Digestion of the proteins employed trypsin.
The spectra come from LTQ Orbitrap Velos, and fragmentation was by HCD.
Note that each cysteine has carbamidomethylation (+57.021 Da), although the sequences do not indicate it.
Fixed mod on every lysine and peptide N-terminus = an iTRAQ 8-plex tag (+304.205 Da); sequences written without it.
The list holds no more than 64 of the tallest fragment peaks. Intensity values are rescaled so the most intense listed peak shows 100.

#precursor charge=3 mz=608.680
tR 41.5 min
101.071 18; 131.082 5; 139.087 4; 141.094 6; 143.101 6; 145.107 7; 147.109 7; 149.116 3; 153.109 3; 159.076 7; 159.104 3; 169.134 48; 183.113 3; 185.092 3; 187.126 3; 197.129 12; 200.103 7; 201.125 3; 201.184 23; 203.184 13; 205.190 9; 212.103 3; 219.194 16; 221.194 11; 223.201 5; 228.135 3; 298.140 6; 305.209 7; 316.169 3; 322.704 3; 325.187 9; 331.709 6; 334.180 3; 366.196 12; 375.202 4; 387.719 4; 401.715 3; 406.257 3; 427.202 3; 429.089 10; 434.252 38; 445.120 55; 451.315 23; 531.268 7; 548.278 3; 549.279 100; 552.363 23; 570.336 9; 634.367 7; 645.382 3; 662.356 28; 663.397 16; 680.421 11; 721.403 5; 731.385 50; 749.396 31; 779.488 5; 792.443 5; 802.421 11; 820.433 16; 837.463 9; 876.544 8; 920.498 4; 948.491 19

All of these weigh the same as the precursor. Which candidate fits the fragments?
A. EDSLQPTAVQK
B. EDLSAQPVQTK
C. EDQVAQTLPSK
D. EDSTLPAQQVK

B, peptide EDLSAQPVQTK.

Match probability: 99%
What each peak is:
- 101.071: imm. Q
- 131.082: internal SA-CO
- 159.076: internal SA
- 169.134: internal PV-CO
- 183.113: internal LS-H2O
- 197.129: internal PV
- 200.103: internal AQ
- 201.125: internal LS
- 228.135: internal VQ
- 305.209: whole tag
- 325.187: internal QPV
- 331.709: y3-H2O++
- 406.257: a1
- 434.252: b1
- 451.315: y1
- 531.268: b2-H2O
- 549.279: b2
- 552.363: y2
- 634.367: a3
- 662.356: b3
- 663.397: y3-NH3
- 680.421: y3
- 721.403: a4
- 731.385: b4-H2O
- 749.396: b4
- 779.488: y4
- 792.443: a5
- 802.421: b5-H2O
- 820.433: b5
- 876.544: y5
- 920.498: a6
- 948.491: b6